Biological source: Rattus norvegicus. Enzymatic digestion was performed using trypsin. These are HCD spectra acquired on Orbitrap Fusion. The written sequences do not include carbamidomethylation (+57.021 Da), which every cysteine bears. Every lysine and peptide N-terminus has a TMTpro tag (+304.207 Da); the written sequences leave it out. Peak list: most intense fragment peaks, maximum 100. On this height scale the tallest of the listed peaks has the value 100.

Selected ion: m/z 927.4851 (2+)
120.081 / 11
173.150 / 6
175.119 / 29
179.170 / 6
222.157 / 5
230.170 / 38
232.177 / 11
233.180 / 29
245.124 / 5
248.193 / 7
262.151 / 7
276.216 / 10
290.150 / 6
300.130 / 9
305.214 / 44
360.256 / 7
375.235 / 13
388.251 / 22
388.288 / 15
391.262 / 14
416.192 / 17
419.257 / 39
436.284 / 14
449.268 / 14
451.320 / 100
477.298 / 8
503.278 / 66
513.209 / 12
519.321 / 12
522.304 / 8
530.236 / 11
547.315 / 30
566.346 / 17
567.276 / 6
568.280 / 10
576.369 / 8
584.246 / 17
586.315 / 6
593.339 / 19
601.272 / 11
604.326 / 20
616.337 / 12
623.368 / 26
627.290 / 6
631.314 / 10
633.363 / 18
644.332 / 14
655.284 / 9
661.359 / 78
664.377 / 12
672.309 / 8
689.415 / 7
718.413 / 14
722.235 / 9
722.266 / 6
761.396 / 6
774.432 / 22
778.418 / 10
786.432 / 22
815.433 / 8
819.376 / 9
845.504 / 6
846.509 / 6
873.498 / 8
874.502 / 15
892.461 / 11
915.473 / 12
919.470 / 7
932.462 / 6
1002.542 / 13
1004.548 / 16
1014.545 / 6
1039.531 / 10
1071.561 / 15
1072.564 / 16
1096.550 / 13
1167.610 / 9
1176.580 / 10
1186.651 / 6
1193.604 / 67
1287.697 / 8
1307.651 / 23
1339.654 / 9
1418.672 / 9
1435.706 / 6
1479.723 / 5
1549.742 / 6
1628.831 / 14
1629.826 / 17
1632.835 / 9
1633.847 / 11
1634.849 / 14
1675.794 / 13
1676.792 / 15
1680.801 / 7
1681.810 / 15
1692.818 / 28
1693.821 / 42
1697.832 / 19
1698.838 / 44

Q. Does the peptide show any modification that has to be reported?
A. No, none.

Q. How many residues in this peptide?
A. Peptide length = 14 residues.

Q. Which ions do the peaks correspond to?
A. 175.119 (y1+) | 262.151 (y2+) | 375.235 (y3+) | 522.304 (y4+) | 593.339 (y5+) | 664.377 (y6+) | 778.418 (y7+) | 892.461 (y8+) | 1039.531 (y9+) | 1096.550 (y10+) | 1193.604 (y11+) | 1307.651 (y12+) | 1435.706 (y13+) | 419.257 (b1+) | 547.315 (b2+) | 661.359 (b3+) | 815.433 (b5+) | 1479.723 (b11+) | 245.124 (y2-NH3+) | 761.396 (y7-NH3+) | 1176.580 (y11-NH3+) | 1418.672 (y13-NH3+) | 644.332 (b3-NH3+) | 391.262 (a1+) | 519.321 (a2+) | 633.363 (a3+) | 290.150 (internal-AAF) | 300.130 (internal-NNA) | 416.192 (internal-NPGF) | 530.236 (internal-PGFNN) | 601.272 (internal-PGFNNA) | 120.081 (imm(F)) | 305.214 (tag ion)

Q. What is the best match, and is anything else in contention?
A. {"NQNPGFNNAAFISR": "99%"}

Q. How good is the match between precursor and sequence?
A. The m/z should be 927.4825 in theory, so the error is +2.8 ppm.

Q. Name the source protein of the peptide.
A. GDP-Man:Man(3)GlcNAc(2)-PP-Dol alpha-1,2-mannosyltransferase (Alg11, A6IW88), residues 212 to 225.

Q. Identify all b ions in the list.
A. b1, b2, b3, b5 and b11.